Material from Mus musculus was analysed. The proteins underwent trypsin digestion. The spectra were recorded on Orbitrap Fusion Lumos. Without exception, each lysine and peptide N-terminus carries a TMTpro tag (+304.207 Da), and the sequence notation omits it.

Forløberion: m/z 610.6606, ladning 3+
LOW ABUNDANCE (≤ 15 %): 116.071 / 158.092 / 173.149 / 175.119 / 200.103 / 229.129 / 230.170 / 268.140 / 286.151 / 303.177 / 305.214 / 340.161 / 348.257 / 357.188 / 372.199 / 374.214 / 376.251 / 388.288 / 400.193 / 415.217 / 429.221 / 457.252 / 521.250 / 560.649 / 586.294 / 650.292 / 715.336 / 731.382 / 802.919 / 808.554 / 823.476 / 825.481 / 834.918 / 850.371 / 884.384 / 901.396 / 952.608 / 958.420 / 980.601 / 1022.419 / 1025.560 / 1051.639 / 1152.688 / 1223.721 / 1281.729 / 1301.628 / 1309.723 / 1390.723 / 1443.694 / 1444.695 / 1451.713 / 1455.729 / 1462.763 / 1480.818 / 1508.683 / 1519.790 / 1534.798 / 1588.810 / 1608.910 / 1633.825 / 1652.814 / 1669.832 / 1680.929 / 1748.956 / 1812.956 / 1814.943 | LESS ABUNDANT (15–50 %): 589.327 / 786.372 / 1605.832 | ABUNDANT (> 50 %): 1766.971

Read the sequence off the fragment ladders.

The precursor appears at m/z 610.6606 with charge 3+; its neutral mass is 1828.960 Da.

For the y series, read from the C-terminus and start from water plus a proton (19.018):
y1 175.119: +156.101 = R
y2 303.177: +128.058 = Q
y3 374.214: +71.037 = A
y4 521.250: +147.036 = M(+15.99)
y5 650.292: +129.042 = E
y7 850.371: +200.079 = a gap that could be A + E, or C + P
y9 1022.419: +172.048 = a gap that could be D + G
Last y ion to whole peptide (MH+): 807.55 = a gap that could be A + K(+304.21), after taking off the terminal +304.21

b series, reading in from the N-terminus, initial value a proton (1.007):
b1 376.251: +375.244 = A with the terminal +304.21
b2 808.554: +432.303 = K(+304.21)
b4 980.601: +172.047 = a gap that could be D + G
b5 1051.639: +71.038 = A
b7 1309.723: +258.084 = tentatively E + E

The complement of y 650.292 lies 129.04 from b 1051.639: E

That gives AK[172.047]AEEM[Oxidation]AQR; these steps do not settle the rest.

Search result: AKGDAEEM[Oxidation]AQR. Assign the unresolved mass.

172.047 Da is GD, whose residues add up to 172.048.
Peptide mass: 1828.960 Da (calculated).

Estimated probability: 99%
Fragment matches: y1-NH3 = 158.092, y1 = 175.119, y2-NH3 = 286.151, y2 = 303.177, cleaved tag = 305.214, a1 = 348.257, y3-NH3 = 357.188, y3 = 374.214, b1 = 376.251, y4-CH4SO = 457.252, y4 = 521.250, y5-CH4SO = 586.294, parent-CH4SO+++ = 589.327, y5 = 650.292, y6-CH4SO = 715.336, y7-CH4SO = 786.372, b2 = 808.554, y7 = 850.371, y8-CH4SO = 901.396, a4 = 952.608, y9-CH4SO = 958.420, b4 = 980.601, y9 = 1022.419, b5 = 1051.639, a7 = 1281.729, b7 = 1309.723, y10-CH4SO = 1390.723